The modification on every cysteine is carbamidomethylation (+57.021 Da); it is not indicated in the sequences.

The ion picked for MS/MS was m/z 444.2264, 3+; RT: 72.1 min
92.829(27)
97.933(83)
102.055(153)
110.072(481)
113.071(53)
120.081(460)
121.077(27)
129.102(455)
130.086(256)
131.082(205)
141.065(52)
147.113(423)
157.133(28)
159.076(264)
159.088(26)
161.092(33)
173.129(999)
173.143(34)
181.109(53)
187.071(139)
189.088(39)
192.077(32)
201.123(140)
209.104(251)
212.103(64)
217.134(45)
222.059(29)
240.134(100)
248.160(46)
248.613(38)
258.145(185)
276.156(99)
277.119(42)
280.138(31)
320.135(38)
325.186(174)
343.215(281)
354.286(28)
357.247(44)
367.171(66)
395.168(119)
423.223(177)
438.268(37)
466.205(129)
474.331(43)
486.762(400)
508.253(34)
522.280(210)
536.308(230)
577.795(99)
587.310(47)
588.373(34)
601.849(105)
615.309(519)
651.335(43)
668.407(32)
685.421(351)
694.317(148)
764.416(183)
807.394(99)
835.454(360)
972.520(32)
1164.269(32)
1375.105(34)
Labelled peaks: 102.06 Imm-E, 110.07 Imm-H, 120.08 Imm-F, 129.10 y1-H2O+, 130.09 y1-NH3+, 131.08 a2+, 141.07 b2-H2O+, 147.11 y1+, 159.08 b2+, 181.11 int(AH-CO), 187.07 int(GE), 209.10 int(AH), 248.61 b5++, 258.15 y2-H2O+, 276.16 y2+, 277.12 int(FE), 280.14 int(AHA), 395.17 int(GEAH), 423.22 y3+, 486.76 y8++, 522.28 y9++, 536.31 y4+, 577.80 y10-H2O++, 615.31 y11++, 651.34 y5+, 764.42 y6+, 835.45 y7+, 972.52 y8+
Assignment: TGEAHALDLFEK, probability 0.99
Formula: C59H91N15O20 | Monoisotopic mass: 1329.6565 Da | Matched intensity: 63% | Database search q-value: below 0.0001 | Protein: 3-hydroxyacyl-CoA dehydrogenase type-2 (NEMVEDRAFT_v1g163220, A7RVM2) | Protein positions: 103-114 | Protein's organism: Nematostella vectensis

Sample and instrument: Origin (species): Nematostella vectensis. Digestion protease: trypsin. The peptide ions were fragmented by HCD; the mass spectrometer was Q Exactive.